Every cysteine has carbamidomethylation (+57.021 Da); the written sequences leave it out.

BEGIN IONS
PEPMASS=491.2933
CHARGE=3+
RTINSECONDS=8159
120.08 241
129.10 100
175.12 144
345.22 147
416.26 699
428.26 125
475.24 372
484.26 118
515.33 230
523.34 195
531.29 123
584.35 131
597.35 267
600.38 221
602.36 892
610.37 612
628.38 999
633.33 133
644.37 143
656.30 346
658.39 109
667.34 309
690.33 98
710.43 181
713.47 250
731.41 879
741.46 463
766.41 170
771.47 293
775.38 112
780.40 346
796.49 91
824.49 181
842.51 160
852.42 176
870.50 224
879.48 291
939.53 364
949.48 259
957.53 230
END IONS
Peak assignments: 175.12 -> y1 | 345.22 -> y3 | 416.26 -> y4 | 515.33 -> y5 | 602.36 -> y6 | 731.41 -> y7 | 658.39 -> y13++ | 628.38 -> b6 | 741.46 -> b7 | 957.53 -> b9 | 584.35 -> y6-H2O | 523.34 -> b5-H2O | 610.37 -> b6-H2O | 939.53 -> b9-H2O | 600.38 -> a6 | 713.47 -> a7
Suggested sequence: RVALTSIESVALGR (0.99)
Mods: none
Formula: C63H114N20O20
Calculated mass: 1470.8518 Da
Error: +4.2 ppm
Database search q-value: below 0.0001
Neutral mass: 1470.858 Da
Residues whose order the peaks leave open: V2-S6, L12-G13

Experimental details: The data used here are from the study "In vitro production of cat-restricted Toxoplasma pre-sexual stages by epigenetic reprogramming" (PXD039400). The study's record names Homo sapiens and Toxoplasma gondii RH. The sample: strain: RH AP2XII-1 mAID / AP2XI-2 mAID; material: infected human foreskin fibroblast cells; genotype: AP2XII-1 and AP2XI-2 conditional double knockdown (auxin-inducible degron); treatment: indole-3-acetic acid (AP2 depletion); time: 48 h; medium: DMEM with 10% fetal bovine serum. Cleaved with trypsin. The data come from Q Exactive HF.